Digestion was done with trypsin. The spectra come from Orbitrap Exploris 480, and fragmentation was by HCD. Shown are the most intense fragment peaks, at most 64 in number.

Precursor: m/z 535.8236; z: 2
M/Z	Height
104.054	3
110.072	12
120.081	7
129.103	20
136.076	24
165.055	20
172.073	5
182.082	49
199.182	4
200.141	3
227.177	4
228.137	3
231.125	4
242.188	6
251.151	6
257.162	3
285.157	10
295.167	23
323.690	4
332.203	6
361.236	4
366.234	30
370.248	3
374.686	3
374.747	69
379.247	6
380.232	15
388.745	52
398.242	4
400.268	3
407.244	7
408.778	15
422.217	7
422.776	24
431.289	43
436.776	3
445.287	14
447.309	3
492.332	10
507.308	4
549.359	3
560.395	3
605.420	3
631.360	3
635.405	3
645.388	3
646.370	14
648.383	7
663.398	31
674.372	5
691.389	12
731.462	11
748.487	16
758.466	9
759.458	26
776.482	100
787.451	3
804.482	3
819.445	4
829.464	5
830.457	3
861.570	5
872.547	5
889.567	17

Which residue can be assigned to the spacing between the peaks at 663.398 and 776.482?
Measured gap 113.084 versus residue mass 113.084: a match to leucine or isoleucine (L/I).

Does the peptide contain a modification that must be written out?
Modifications to report: none.

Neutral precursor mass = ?
From (m/z − 1.00728) × 2 we get 1069.633 Da.

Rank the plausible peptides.
LKHLGNILY - 0.99

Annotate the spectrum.
m/z 182.082: y1
m/z 295.167: y2
m/z 829.464: y7
m/z 242.188: b2
m/z 379.247: b3
m/z 492.332: b4
m/z 549.359: b5
m/z 663.398: b6
m/z 332.203: b6++
m/z 776.482: b7
m/z 388.745: b7++
m/z 889.567: b8
m/z 445.287: b8++
m/z 361.236: b3-H2O
m/z 645.388: b6-H2O
m/z 646.370: b6-NH3
m/z 323.690: b6-NH3++
m/z 758.466: b7-H2O
m/z 759.458: b7-NH3
m/z 380.232: b7-NH3++
m/z 872.547: b8-NH3
m/z 436.776: b8-NH3++
m/z 635.405: a6
m/z 748.487: a7
m/z 861.570: a8
m/z 172.073: int GN
m/z 199.182: int IL-CO
m/z 200.141: int NI-CO
m/z 227.177: int IL
m/z 228.137: int NI
m/z 251.151: int HL
m/z 285.157: int LGN
m/z 398.242: int LGNI
m/z 422.217: int HLGN
m/z 110.072: imm(H)
m/z 136.076: imm(Y)